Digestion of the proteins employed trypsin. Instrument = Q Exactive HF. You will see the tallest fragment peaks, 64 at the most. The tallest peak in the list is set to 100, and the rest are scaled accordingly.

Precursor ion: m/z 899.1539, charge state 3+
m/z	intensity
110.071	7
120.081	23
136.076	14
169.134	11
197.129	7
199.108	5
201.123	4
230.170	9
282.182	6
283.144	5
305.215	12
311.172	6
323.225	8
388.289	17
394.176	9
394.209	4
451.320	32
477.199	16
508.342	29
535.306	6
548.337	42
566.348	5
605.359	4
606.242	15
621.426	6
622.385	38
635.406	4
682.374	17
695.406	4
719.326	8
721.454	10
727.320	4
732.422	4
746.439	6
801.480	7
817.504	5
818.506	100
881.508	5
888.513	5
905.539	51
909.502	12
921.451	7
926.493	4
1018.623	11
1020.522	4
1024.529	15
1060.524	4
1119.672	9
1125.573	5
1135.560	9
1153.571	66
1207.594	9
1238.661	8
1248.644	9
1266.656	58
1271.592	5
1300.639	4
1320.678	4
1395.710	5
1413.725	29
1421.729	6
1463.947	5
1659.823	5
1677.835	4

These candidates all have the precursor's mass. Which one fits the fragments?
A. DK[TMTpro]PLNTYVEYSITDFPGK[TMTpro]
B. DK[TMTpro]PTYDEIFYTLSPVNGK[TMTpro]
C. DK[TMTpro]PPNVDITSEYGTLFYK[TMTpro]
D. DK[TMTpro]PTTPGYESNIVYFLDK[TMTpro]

B; DK[TMTpro]PTYDEIFYTLSPVNGK[TMTpro]. b and y ion matches: 3 for A, 16 for B, 2 for C and 4 for D.

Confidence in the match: confident, 99%
Ion assignments: y5 818.506, b7 1153.571, b8 1266.656, y6 905.539, b2 548.337, y3 622.385, y1 451.320, b9 1413.725, y2 508.342, Imm-F 120.081, internal PTYD 477.199, internal PTYDE 606.242, b6 1024.529, Imm-Y 136.076, whole tag 305.215, b5 909.502, y7 1018.623, internal PV-CO 169.134, y4 721.454, b7-H2O 1135.560, y8 1119.672, b8-H2O 1248.644, a8 1238.661, internal PTYDEI 719.326, y5-NH3 801.480, internal PV 197.129, b4 746.439, internal PVN 311.172, a7 1125.573, y6-NH3 888.513, a5 881.508, internal PT 199.108, b9-H2O 1395.710, b11-H2O 1659.823, internal LS 201.123, y3-NH3 605.359, b11 1677.835